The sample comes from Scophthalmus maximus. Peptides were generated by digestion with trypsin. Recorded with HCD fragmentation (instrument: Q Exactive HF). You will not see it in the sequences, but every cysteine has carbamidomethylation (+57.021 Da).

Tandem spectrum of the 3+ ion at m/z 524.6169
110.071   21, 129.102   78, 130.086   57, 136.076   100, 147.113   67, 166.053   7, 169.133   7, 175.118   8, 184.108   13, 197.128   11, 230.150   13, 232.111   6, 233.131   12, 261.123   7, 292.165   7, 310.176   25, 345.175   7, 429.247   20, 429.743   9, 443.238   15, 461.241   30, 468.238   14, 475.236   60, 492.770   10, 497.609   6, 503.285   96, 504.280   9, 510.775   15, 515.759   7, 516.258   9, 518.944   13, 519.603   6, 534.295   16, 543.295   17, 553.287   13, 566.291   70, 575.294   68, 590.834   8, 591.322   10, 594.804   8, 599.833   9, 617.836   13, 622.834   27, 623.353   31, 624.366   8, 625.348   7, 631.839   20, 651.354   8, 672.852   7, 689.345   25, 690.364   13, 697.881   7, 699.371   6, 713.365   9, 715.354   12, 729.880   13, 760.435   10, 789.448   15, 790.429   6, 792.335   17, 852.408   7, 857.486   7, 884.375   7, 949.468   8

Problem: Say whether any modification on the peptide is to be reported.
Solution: Modified: yes (oxidation on M5).

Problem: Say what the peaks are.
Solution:
147.113  y1
310.176  y2
760.435  y6
857.486  y7
429.247  y7 2+
594.804  y10 2+
672.852  y11 2+
729.880  y12 2+
715.354  b6
949.468  b8
475.236  b8 2+
575.294  b10 2+
631.839  b11 2+
713.365  b12 2+
129.102  y1-H2O
130.086  y1-NH3
292.165  y2-H2O
697.881  y12-CH4SO 2+
184.108  b3-NH3 2+
651.354  b6-CH4SO
516.258  b9-NH3 2+
566.291  b10-H2O 2+
622.834  b11-H2O 2+
503.285  parent-CH4SO 3+
518.944  parent-NH3 3+
110.071  imm H
136.076  imm Y

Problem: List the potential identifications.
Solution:
- LNRPM[Oxidation]SPHVTIYK - confident, 99%

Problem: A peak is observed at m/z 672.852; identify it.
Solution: Ion y11 2+ is the peak at m/z 672.852: the last 11 residues (RPMSPHVTIYK), charge 2+.

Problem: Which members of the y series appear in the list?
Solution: y1, y2, y6, y7, y10, y11 and y12.

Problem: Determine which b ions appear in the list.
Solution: b6, b8, b10, b11 and b12.

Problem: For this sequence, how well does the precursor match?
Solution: Calculated m/z 524.6169 implies an error of -0.1 ppm.